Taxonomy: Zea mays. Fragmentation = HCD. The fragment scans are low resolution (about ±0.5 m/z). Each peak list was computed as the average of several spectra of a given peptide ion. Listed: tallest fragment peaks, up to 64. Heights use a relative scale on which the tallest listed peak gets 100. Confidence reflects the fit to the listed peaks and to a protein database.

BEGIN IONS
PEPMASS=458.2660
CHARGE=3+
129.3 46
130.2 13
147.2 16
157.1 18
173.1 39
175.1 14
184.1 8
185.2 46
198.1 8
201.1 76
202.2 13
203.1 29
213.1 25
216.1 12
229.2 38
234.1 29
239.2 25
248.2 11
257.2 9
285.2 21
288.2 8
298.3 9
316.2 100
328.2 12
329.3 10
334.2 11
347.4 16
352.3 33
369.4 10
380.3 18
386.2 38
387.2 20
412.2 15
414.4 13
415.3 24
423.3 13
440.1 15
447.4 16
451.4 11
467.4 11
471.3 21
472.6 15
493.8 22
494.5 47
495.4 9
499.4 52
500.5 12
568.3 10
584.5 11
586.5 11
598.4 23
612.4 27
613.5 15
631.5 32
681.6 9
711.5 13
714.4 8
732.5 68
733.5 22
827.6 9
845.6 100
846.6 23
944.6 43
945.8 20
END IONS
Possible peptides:
- ISDLVITHFLSK [very strong]
Modified residues: none; Formula: C64H105N15O18; Bond coverage: 10 of 11; Residues the ladder does not order: I1-S2
Labelled peaks: 845.6 (y7), 316.2 (b3), 201.1 (b2), 732.5 (y6), 494.5 (y4), 129.3 (y1-18), 944.6 (y8), 173.1 (a2), 631.5 (y5), 234.1 (y2), 846.6 (y7 13C), 733.5 (y6 13C), 945.8 (y8 13C), 147.2 (y1), 347.4 (y3), 423.3 (y7(2+)), 216.1 (y2-18), 495.4 (y4 13C), 298.3 (b3-18), 714.4 (y6-18), 288.2 (a3), 184.1 (b2-17)